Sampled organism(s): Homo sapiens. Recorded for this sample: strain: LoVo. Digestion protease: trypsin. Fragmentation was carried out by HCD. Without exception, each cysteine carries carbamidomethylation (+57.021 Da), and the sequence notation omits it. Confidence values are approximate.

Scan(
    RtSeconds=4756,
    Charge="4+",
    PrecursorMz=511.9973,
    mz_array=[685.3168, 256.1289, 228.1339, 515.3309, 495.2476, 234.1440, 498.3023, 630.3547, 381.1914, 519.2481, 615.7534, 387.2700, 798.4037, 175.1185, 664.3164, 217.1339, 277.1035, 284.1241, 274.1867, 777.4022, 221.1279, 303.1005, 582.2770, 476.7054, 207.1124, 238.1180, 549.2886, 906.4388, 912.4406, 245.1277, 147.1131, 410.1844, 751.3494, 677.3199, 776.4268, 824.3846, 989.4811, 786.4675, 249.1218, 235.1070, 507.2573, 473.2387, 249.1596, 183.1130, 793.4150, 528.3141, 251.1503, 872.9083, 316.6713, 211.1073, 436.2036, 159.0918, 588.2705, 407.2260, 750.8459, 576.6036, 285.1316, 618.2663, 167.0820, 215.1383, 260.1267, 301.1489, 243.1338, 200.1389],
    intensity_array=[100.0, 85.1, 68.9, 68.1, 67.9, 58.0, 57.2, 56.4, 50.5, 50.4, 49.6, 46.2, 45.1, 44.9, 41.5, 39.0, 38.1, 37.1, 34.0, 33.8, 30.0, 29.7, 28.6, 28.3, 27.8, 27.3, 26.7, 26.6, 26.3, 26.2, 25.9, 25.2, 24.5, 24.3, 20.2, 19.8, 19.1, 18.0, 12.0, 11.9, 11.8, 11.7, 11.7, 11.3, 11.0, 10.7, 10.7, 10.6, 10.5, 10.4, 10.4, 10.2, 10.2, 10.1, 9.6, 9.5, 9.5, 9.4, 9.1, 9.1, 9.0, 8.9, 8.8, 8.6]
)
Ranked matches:
  [+43.0058]-KEPFFHGHDNYDQLVR (confidence 0.99)
PTMs: carbamylation on the N-terminus; Formula: C92H129N27O27; Theoretical neutral mass: 2043.9551 Da; Precursor mass error: +2.4 ppm; Share of listed intensity explained: 26%; Backbone bonds with an ion: 10 of 15; Protein: Casein kinase II subunit alpha (CSNK2A1, P68400); Location: 229-244; Taxon: Homo sapiens; Observed mass: 2043.960 Da; Stretches of unproven order: K1-E2, H6-N10
Annotated peaks: 175.1185 y1, 274.1867 y2, 284.1241 b2-NH3, 301.1489 b2, 387.2700 y3, 498.3023 y4-NH3, 515.3309 y4, 582.2770 y14+++, 618.2663 b10-NH3++, 630.3547 y5, 677.3199 y11++, 750.8459 y12++, 793.4150 y6, 824.3846 y13++, 872.9083 y14++